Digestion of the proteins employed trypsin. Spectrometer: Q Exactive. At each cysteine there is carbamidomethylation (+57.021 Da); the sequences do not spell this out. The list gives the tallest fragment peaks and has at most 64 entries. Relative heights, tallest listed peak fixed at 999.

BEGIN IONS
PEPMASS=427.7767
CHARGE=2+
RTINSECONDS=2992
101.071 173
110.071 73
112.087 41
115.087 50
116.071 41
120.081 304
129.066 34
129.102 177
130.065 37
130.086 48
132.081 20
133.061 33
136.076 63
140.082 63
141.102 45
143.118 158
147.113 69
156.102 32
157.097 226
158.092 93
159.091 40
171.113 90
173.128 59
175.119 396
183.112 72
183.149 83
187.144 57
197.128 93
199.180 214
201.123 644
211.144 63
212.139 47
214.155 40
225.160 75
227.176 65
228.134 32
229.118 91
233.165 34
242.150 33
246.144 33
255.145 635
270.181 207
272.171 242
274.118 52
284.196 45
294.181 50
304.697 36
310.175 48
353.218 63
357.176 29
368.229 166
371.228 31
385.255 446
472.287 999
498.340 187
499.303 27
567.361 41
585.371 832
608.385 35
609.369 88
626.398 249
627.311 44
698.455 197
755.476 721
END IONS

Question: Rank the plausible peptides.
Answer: VGLLSLPR [99%]

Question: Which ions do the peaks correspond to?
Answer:
| m/z | ion |
|---|---|
| 175.119 | y(1) |
| 272.171 | y(2) |
| 385.255 | y(3) |
| 472.287 | y(4) |
| 585.371 | y(5) |
| 698.455 | y(6) |
| 755.476 | y(7) |
| 157.097 | b(2) |
| 270.181 | b(3) |
| 158.092 | y(1)-NH3 |
| 255.145 | y(2)-NH3 |
| 368.229 | y(3)-NH3 |
| 228.134 | y(4)-NH3++ |
| 567.361 | y(5)-H2O |
| 129.102 | a(2) |
| 143.118 | internal GL-CO |
| 171.113 | internal GL |
| 173.128 | internal LS-CO |
| 183.112 | internal LS-H2O |
| 183.149 | internal LP-CO |
| 199.180 | internal LL-CO |
| 201.123 | internal LS |
| 211.144 | internal LP |
| 227.176 | internal LL |
| 284.196 | internal GLL |
| 371.228 | internal GLLS |
| 112.087 | immonium R-NH3 |

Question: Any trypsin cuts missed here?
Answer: No missed sites.

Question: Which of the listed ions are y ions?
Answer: y1, y2, y3, y4, y5, y6 and y7.

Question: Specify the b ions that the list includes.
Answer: b2 and b3.